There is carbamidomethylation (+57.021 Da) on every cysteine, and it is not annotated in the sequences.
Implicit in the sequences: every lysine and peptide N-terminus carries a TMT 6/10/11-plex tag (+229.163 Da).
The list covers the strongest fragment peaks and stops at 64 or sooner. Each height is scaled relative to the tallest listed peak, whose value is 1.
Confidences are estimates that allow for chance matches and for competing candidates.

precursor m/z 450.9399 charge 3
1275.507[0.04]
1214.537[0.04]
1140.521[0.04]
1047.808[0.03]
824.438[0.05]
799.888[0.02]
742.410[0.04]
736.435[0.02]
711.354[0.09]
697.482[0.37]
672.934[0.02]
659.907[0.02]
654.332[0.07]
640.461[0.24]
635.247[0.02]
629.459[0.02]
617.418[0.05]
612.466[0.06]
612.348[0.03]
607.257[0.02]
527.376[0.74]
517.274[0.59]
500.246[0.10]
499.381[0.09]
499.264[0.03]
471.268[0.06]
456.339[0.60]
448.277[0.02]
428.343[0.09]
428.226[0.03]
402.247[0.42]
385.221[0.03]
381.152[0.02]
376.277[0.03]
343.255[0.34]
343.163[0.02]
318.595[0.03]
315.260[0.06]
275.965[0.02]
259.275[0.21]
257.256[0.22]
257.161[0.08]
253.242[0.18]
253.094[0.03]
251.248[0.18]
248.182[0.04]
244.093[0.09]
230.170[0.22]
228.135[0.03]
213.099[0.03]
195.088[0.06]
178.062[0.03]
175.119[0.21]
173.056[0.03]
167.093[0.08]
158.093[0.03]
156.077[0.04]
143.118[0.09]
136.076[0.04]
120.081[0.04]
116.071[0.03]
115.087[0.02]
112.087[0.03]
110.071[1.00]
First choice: LLALGHN(deam)GAVR, probability 99%
PTMs: deamidation on N7
Share of listed intensity explained: 77%
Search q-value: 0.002
Stretches of unproven order: G8-V10
Ion assignments: 175.119: y1 | 402.247: y4 | 517.274: y5 | 654.332: y6 | 711.354: y7 | 824.438: y8 | 343.255: b1 | 456.339: b2 | 527.376: b3 | 640.461: b4 | 697.482: b5 | 158.093: y1-NH3 | 257.161: y2-NH3 | 385.221: y4-NH3 | 500.246: y5-NH3 | 315.260: a1 | 428.343: a2 | 499.381: a3 | 612.466: a4 | 167.093: internal GH-CO | 173.056: internal N(deam)G | 195.088: internal GH | 228.135: internal GAV | 244.093: internal N(deam)GA | 253.094: internal HN(deam) | 343.163: internal N(deam)GAV | 381.152: internal HN(deam)GA | 110.071: immonium H | 112.087: immonium R-NH3 | 230.170: whole tag

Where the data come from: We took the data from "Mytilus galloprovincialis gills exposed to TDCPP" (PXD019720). The sample was taken from Mytilus galloprovincialis. Recorded for this sample: run type: fraction series; material: gills; mixed conditions: control, solvent control (acetone) and TDCPP 10 µg/L at 7 and 28 days; extract: high pH reversed-phase peptide fraction; fraction: fraction 6. For digestion, trypsin was used. The mass spectrometer used for acquisition was LTQ Orbitrap Elite.